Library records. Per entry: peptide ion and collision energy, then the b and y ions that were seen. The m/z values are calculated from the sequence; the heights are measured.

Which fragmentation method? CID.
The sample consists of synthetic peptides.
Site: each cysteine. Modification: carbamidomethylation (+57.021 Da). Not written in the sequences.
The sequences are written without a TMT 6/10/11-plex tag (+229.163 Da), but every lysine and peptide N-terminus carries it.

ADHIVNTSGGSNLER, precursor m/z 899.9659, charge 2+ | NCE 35
301.207=9 (b1)
366.685=1 (y7(2+))
416.234=100 (b2)
417.246=11 (y3)
490.772=2 (b7(2+))
531.289=16 (y4)
553.293=45 (b3)
591.309=2 (b10(2+))
618.321=3 (y5)
634.825=1 (b11(2+))
666.377=39 (b4)
675.342=5 (y6)
691.847=7 (b12(2+))
732.363=13 (y7)
748.389=6 (b13(2+))
749.866=2 (y14(2+))
765.446=28 (b5)
812.910=8 (b14(2+))
819.396=17 (y8)
879.489=18 (b6)
920.443=17 (y9)
980.536=4 (b7)
1034.486=45 (y10)
1067.568=3 (b8)
1124.590=3 (b9)
1133.555=67 (y11)
1181.611=4 (b10)
1246.639=24 (y12)
1268.643=13 (b11)
1382.686=4 (b12)
1383.698=92 (y13)
1495.770=2 (b13)
1498.724=9 (y14)
1624.813=15 (b14)

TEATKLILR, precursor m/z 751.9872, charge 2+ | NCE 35
288.203=4 (y2)
331.218=14 (b1)
401.287=7 (y3)
436.318=4 (y5(2+))
460.260=34 (b2)
486.842=5 (y6(2+))
495.305=22 (b5(2+))
514.371=11 (y4)
522.361=46 (y7(2+))
531.298=12 (b3)
551.847=46 (b6(2+))
586.882=14 (y8(2+))
608.389=100 (b7(2+))
632.345=12 (b4)
664.931=66 (b8(2+))
871.629=14 (y5)
972.677=18 (y6)
989.603=12 (b5)
1043.714=50 (y7)
1102.687=14 (b6)
1172.756=31 (y8)
1215.771=25 (b7)
1328.855=46 (b8)

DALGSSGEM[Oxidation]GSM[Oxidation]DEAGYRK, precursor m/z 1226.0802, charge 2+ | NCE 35
823.499=14 (y5)
946.468=14 (b8)
952.541=86 (y6)
1053.985=100 (y18(2+))
1499.619=43 (b13)

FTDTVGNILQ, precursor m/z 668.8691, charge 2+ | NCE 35
260.160=38 (y2)
373.245=5 (y3)
377.239=1 (b1)
478.286=1 (b2)
487.287=3 (y4)
544.309=22 (y5)
593.313=4 (b3)
643.377=8 (y6)
694.361=7 (b4)
744.425=1 (y7)
793.429=34 (b5)
850.451=5 (b6)
859.452=1 (y8)
960.500=1 (y9)
964.494=24 (b7)
1077.578=100 (b8)
1190.662=89 (b9)

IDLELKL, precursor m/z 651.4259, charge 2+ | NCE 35
343.254=18 (b1)
458.281=90 (b2)
489.360=20 (y2)
571.365=23 (b3)
585.879=100 (b6(2+))
602.444=40 (y3)
700.408=36 (b4)
731.486=21 (y4)
813.492=16 (b5)
844.570=78 (y5)
959.597=43 (y6)

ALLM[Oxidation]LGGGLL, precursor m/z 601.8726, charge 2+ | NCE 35
245.186=14 (y2)
359.229=10 (y4)
414.291=5 (b2)
416.250=33 (y5)
527.375=33 (b3)
529.334=14 (y6)
674.411=10 (b4)
676.370=5 (y7)
787.495=19 (b5)
844.516=14 (b6)
901.538=10 (b7)
902.538=5 (y9)
958.559=100 (b8)
1071.643=10 (b9)

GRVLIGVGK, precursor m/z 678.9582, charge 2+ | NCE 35
287.192=3 (b1)
376.276=50 (y1)
413.279=4 (b6(2+))
433.297=66 (y2)
443.293=39 (b2)
462.813=4 (b7(2+))
491.324=8 (b8(2+))
532.366=23 (y3)
535.866=13 (y8(2+))
542.361=20 (b3)
589.387=100 (y4)
655.445=45 (b4)
702.471=50 (y5)
768.529=37 (b5)
815.555=44 (y6)
825.551=19 (b6)
914.624=70 (y7)
924.619=43 (b7)
981.641=31 (b8)
1070.725=2 (y8)

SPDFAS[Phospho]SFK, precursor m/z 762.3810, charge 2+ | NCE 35
317.202=32 (b1)
376.276=54 (y1)
389.191=50 (y4(2+))
414.255=7 (b2)
523.344=11 (y2)
529.282=100 (b3)
555.757=11 (y7(2+))
604.284=11 (y8(2+))
610.376=57 (y3)
676.350=18 (b4)
747.387=21 (b5)
777.375=7 (y4)
848.412=7 (y5)
995.480=39 (y6)
1110.507=25 (y7)
1148.486=7 (b8)
1207.560=25 (y8)

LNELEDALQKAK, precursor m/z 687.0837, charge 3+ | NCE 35
343.254=1 (b1)
376.276=25 (y1)
402.789=4 (y3(2+))
447.313=20 (y2)
457.297=5 (b2)
466.818=8 (y4(2+))
523.360=11 (y5(2+))
558.879=100 (y6(2+))
586.340=11 (b3)
616.392=15 (y7(2+))
680.914=6 (y8(2+))
699.424=10 (b4)
737.456=3 (y9(2+))
801.977=1 (y10(2+))
804.571=14 (y3)
806.969=34 (b10(2+))
828.466=13 (b5)
842.488=24 (b11(2+))
858.998=2 (y11(2+))
932.629=9 (y4)
943.493=94 (b6)
1014.531=12 (b7)
1045.713=3 (y5)
1116.750=3 (y6)
1127.615=6 (b8)
1231.777=3 (y7)
1255.673=4 (b9)

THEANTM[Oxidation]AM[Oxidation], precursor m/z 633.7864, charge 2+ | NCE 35
237.090=16 (y2)
331.218=2 (b1)
334.682=1 (b4(2+))
384.126=9 (y3)
391.703=7 (b5(2+))
442.227=18 (b6(2+))
468.277=13 (b2)
485.173=15 (y4)
515.745=57 (b7(2+))
551.263=100 (b8(2+))
597.319=20 (b3)
599.216=7 (y5)
668.357=22 (b4)
670.253=7 (y6)
782.399=33 (b5)
799.296=4 (y7)
883.447=20 (b6)
936.355=2 (y8)
1030.483=30 (b7)
1101.520=10 (b8)

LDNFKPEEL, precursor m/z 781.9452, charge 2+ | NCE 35
343.254=7 (b1)
458.281=38 (b2)
487.240=6 (y4)
538.829=56 (b5(2+))
572.324=7 (b3)
587.355=5 (b6(2+))
651.877=52 (b7(2+))
716.398=100 (b8(2+))
719.393=9 (b4)
844.498=9 (y5)
991.566=5 (y6)
1076.651=14 (b5)
1105.609=31 (y7)
1220.636=10 (y8)

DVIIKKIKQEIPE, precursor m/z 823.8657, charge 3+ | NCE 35
245.113=10 (y2)
345.197=40 (b1)
444.266=10 (b2)
557.350=20 (b3)
670.434=10 (b4)
692.978=30 (b6(2+))
721.953=30 (y8(2+))
749.520=40 (b7(2+))
900.582=20 (y9(2+))
928.149=30 (b8(2+))
957.124=20 (y10(2+))
972.556=20 (y6)
992.179=20 (b9(2+))
1013.666=30 (y11(2+))
1027.692=10 (b5)
1056.700=100 (b10(2+))
1063.200=30 (y12(2+))
1085.640=10 (y7)
1113.242=70 (b11(2+))

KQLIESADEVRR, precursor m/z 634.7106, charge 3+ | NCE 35
280.169=10 (y4(2+))
294.218=4 (b1(2+))
331.220=1 (y2)
337.683=1 (y5(2+))
358.247=3 (b2(2+))
414.789=15 (b3(2+))
416.717=7 (y7(2+))
430.288=5 (y3)
471.331=11 (b4(2+))
481.239=3 (y8(2+))
535.852=21 (b5(2+))
537.781=2 (y9(2+))
559.331=9 (y4)
579.368=8 (b6(2+))
587.428=5 (b1)
594.323=2 (y10(2+))
614.887=98 (b7(2+))
658.352=4 (y11(2+))
672.400=46 (b8(2+))
674.358=3 (y5)
715.487=2 (b2)
736.922=31 (b9(2+))
745.395=4 (y6)
786.456=9 (b10(2+))
828.571=6 (b3)
832.427=3 (y7)
864.506=100 (b11(2+))
941.655=1 (b4)
961.470=2 (y8)
1070.697=5 (b5)
1074.554=1 (y9)
1343.793=6 (b8)
1571.905=2 (b10)

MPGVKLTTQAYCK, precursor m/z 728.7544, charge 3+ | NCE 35
361.211=12 (b1)
376.276=3 (y1)
486.309=5 (b5(2+))
536.306=9 (y2)
542.851=5 (b6(2+))
593.375=5 (b7(2+))
607.326=1 (y8(2+))
614.353=2 (b4)
643.899=5 (b8(2+))
699.370=12 (y3)
707.928=16 (b9(2+))
743.447=10 (b10(2+))
770.407=9 (y4)
785.955=6 (y9(2+))
824.978=8 (b11(2+))
835.489=3 (y10(2+))
864.000=3 (y11(2+))
898.465=5 (y5)
904.994=3 (b12(2+))
912.526=100 (y12(2+))
999.513=6 (y6)
1100.561=4 (y7)
1213.645=3 (y8)
1669.971=1 (y10)